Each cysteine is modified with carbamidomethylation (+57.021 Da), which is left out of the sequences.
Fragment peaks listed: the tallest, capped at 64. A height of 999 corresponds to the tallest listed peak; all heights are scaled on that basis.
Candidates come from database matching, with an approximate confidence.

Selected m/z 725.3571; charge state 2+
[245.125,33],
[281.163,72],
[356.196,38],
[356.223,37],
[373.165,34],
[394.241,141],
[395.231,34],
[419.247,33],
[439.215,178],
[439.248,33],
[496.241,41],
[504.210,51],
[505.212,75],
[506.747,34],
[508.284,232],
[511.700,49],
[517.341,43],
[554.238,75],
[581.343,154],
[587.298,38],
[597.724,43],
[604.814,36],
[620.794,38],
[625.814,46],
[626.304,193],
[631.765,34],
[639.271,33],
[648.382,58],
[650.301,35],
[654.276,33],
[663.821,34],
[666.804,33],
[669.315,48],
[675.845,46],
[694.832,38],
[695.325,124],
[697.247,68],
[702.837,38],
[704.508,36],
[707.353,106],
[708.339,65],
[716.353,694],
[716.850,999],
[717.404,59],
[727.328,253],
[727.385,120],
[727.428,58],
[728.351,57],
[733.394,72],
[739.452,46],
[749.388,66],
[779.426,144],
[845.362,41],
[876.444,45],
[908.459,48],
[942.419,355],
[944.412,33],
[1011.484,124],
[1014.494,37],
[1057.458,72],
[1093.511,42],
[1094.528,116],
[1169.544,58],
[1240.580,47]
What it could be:
1) QNLGEEMMITKR | fairly high, 90%
Formula: C59H104N18O20S2 | Precursor mass error: -8.2 ppm | Share of listed intensity explained: 36% | Bond coverage: 5 of 11 | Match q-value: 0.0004 | Protein match: Transcriptional regulatory protein DegU (degU_2, A0AAC9D3K3) | Position in protein: 151-162 | Measured neutral mass: 1448.700 Da | Order not fixed by the main ion series: Q1-L3, G4-E5, I9-R12
Fragment ions:
517.341,y4
648.382,y5
779.426,y6
908.459,y7
1094.528,y9
356.196,b3
654.276,b6-NH3
716.353,precursor-H2O++
716.850,precursor-NH3++
505.212,EMMI internal

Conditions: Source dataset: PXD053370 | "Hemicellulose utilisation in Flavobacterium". The material is from Flavobacterium sp. F52. Recorded for this sample: material: whole cells; medium: minimal A medium with glucose. For digestion, trypsin was used. The measurements were made on Orbitrap Fusion.